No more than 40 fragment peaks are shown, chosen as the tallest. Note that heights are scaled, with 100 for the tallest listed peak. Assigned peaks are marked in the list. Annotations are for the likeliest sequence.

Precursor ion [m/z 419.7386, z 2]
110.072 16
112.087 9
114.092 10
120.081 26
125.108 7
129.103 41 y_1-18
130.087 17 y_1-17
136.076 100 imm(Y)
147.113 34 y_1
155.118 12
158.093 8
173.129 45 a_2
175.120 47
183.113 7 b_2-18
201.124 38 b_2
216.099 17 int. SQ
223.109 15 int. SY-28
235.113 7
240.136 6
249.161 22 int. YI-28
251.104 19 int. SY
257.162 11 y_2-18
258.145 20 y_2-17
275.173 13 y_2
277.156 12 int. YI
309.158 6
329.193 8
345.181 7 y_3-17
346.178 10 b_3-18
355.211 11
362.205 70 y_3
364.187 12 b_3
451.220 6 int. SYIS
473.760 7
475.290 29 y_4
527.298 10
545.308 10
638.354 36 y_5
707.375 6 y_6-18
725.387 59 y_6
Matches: {"LSYISQK": 0.99}
PTMs: none
Calculated mass: 837.4596 Da
Error: +3.6 ppm
Bonds covered: 6 of 6
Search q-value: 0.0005
Species: Homo sapiens
Measured neutral mass: 837.463 Da
Residues the ladder does not order: none

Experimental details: Material from Homo sapiens was analysed. Experimental condition: material: integrin adhesion complexes from keratinocytes; time: 72 h culture; extract: DTBP-crosslinked integrin adhesion complex isolation, in-gel trypsin digestion. Protease for the digest: trypsin. Instrument for these spectra: Q Exactive HF.